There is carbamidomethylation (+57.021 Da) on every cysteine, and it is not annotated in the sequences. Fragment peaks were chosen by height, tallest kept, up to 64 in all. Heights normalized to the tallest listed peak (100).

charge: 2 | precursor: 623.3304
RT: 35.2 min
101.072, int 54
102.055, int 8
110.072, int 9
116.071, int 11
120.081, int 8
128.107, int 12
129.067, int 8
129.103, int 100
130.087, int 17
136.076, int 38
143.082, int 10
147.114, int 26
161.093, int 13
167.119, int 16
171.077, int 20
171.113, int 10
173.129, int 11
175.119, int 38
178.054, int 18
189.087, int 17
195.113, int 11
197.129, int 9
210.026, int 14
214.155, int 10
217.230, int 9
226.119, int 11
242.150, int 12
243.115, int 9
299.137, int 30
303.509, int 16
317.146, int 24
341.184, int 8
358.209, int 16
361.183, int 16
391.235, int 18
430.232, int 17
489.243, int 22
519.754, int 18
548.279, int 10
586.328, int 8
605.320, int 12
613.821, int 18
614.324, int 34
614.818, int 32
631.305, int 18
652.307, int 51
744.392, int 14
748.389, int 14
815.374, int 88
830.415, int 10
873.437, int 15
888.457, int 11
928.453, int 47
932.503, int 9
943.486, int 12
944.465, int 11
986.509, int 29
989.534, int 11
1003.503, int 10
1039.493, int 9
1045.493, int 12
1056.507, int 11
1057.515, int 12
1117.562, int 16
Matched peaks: 147.114: y(1) +K, 358.209: y(3) +PN, 631.305: y(6) +DGT, 744.392: y(7) +L, 873.437: y(8) +E, 986.509: y(9) +I, 1117.562: y(10) +M, 888.457: b(8), 129.103: y(1)-H2O, 130.087: y(1)-NH3, 341.184: y(3)-NH3, 243.115: b(2)-NH3, 614.324: prec-H2O++, 614.818: prec-NH3++, 102.055: imm. E
Call: KMIELDGTPNK
Conf.: near certain
Alternative assignments: none
PTMs: none
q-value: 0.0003
Observed mass: 1244.646 Da
Residues the ladder does not order: D6-T8, P9-N10

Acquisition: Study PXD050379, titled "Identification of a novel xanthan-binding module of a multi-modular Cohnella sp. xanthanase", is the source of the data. The biological material was derived from Cohnella sp. Recorded for this sample: strain: 56 VKM B-36720; genome: JAZDQE000000000; material: culture supernatant (secretome); extract: in-gel tryptic digest. The protein sample was treated with trypsin for digestion. The fragmentation method was HCD, and the measurements were made on Q Exactive HF.